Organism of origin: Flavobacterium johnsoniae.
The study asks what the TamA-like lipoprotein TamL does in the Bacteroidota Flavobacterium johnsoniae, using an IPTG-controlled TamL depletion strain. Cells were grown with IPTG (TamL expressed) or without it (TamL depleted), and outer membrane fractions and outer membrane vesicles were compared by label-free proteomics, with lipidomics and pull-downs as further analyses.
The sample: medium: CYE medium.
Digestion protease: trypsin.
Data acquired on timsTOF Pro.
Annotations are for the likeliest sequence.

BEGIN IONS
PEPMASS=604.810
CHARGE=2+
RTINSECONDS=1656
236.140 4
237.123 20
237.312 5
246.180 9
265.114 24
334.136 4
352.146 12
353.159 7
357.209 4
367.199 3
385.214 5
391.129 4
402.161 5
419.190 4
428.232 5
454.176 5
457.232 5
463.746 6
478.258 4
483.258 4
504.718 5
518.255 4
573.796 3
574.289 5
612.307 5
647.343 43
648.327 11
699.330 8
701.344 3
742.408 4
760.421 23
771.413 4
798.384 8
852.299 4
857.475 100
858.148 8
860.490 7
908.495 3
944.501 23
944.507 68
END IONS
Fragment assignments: 246.180 y2 +VK; 647.343 y6; 760.421 y7 +I; 857.475 y8 +P; 944.507 y9 +S; 265.114 b2 +TY; 352.146 b3 +S; 357.209 y3-H2O; 742.408 y7-H2O; 463.746 y9-H2O²⁺; 334.136 b3-H2O; 237.123 a2; 402.161 internal-SGQE; 483.258 internal-PISGQ
Proposed peptide: TYSPISGQEVK
Match confidence: very strong
PTMs: none
Monoisotopic mass: 1207.6085 Da
Backbone bonds with an ion: 5 of 10
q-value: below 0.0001
Protein: UvrABC system protein A (SAMN05444388_105175, A0A1M7BNG6)
Location: 128-138
Stretches of unproven order: T1-Y2, S6-E9, V10-K11